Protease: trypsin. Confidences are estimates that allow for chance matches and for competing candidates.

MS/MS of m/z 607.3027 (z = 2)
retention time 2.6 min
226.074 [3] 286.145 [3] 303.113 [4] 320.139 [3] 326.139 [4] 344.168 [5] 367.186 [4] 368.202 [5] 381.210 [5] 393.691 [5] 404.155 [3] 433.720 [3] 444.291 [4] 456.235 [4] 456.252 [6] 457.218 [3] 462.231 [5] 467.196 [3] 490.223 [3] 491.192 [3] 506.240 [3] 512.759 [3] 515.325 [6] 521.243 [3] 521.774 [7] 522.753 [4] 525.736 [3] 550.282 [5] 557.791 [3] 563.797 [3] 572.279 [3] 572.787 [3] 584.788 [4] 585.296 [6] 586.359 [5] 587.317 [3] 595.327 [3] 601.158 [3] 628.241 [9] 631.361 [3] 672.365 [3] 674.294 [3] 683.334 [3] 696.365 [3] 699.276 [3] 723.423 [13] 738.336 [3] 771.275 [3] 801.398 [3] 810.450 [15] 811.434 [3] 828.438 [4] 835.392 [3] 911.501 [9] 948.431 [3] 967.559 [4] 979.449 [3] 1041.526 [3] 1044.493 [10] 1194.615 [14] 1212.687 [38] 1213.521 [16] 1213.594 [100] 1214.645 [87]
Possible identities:
#1 [+57.0215]-GGMTSHAAVVAR (moderate)
#2 GGM[+57.0215]TSHAAVVAR (very low)
The peaks do not settle the modification site.
Ion assignments for the leading candidate:
  303.113 b3+
  404.155 b4+
  444.291 y4+
  456.252 y9++
  491.192 b5+
  512.759 y10-H2O++
  515.325 y5+
  521.774 y10++
  550.282 y11++
  586.359 y6+
  628.241 b6+
  699.276 b7+
  723.423 y7+
  810.450 y8+
  911.501 y9+
  1213.594 precursor+